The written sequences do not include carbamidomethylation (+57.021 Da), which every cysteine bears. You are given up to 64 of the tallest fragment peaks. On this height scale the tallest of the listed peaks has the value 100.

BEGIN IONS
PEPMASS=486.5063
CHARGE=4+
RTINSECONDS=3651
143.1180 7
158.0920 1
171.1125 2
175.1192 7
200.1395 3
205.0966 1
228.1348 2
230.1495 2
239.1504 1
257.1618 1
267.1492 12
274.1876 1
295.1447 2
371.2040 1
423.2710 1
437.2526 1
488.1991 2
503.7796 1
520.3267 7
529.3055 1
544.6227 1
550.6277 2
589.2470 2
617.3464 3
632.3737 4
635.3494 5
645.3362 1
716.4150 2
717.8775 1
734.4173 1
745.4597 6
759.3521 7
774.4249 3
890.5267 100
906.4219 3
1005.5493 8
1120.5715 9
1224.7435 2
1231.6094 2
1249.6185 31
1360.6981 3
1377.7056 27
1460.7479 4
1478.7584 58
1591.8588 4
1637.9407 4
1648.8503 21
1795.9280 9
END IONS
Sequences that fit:
1. FFGLTKEDDVRDFVVR: 0.99
Chemical formula: C89H135N23O26; Theoretical neutral mass: 1941.9949 Da; Precursor mass error: +0.6 ppm; Intensity explained: 88%; From protein: Small ribosomal subunit protein eS6 (RPS6A, A0A1D8PL99); Taxon: Candida albicans
Ion assignments: internal-GL-CO 143.1180, y_1-NH3 158.0920, internal-GL 171.1125, y_1 175.1192, internal-FG 205.0966, internal-TK 230.1495, y_2-NH3 257.1618, a_2 267.1492, y_2 274.1876, b_2 295.1447, internal-DVR 371.2040, y_7-NH3++ 437.2526, internal-KEDD 488.1991, y_4 520.3267, y_5-H2O 617.3464, y_5 635.3494, y_6-NH3 774.4249, y_7 890.5267, y_8 1005.5493, y_9 1120.5715, y_10-H2O 1231.6094, y_10 1249.6185, y_11-NH3 1360.6981, y_11 1377.7056, y_12-H2O 1460.7479, y_12 1478.7584, y_13 1591.8588, y_14 1648.8503, y_15 1795.9280

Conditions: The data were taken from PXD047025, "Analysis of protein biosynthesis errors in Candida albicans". Origin (species): Candida albicans. The sample: strain: T0; genotype: wild type; material: cells; medium: YPD; time: exponential phase (OD 1.0-1.5). The digestion used trypsin. Instrument for these spectra: Q Exactive.